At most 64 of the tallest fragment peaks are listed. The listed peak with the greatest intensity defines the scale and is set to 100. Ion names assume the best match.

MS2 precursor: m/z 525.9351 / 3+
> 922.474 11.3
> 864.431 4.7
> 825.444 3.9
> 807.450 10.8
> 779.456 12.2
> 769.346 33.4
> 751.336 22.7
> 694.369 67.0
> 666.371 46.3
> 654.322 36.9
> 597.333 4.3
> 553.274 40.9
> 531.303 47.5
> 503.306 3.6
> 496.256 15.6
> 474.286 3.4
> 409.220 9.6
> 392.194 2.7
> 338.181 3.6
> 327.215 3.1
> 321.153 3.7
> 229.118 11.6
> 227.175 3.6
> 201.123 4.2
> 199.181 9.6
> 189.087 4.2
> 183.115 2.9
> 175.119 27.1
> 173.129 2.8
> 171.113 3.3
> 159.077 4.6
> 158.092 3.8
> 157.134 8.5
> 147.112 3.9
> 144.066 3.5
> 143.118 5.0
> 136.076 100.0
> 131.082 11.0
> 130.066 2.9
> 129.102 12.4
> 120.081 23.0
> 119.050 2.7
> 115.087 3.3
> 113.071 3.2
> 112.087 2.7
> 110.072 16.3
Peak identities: y1 +R = 175.12, y2 +Y = 338.18, y3 +A = 409.22, y4 +S = 496.26, y5 +G = 553.27, y6 +T = 654.32, y7 +D = 769.35, b3 +RLG = 327.22, b4 +F = 474.29, b5 +G = 531.30, b6 +Y = 694.37, b7 +L = 807.45, b8 +D = 922.47, y1-NH3 = 158.09, y2-NH3 = 321.15, y3-NH3 = 392.19, y7-H2O = 751.34, y8-H2O = 864.43, a5 = 503.31, a6 = 666.37, a7 = 779.46, TG-CO internal = 131.08, LG-CO internal = 143.12, TG internal = 159.08, LG internal = 171.11, LD-CO internal = 201.12, LD internal = 229.12, imm. R-NH3 = 112.09, imm. F = 120.08, imm. Y = 136.08
Proposed peptide: RLGFGYLDTGSAYR [99%]
Modified residues: none
Calculated monoisotopic mass: 1574.7841 Da
Precursor mass error: -0.4 ppm
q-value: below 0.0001
Measured neutral mass: 1574.783 Da
Stretches of unproven order: R1-G3

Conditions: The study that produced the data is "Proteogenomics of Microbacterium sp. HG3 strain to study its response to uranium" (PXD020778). The analysed material came from Microbacterium sp. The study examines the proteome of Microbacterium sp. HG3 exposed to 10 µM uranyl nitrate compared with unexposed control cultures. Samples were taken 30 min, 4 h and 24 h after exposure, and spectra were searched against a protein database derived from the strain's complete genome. The sample: strain: HG3. Proteins were cut into peptides with trypsin. MS used: Q Exactive HF.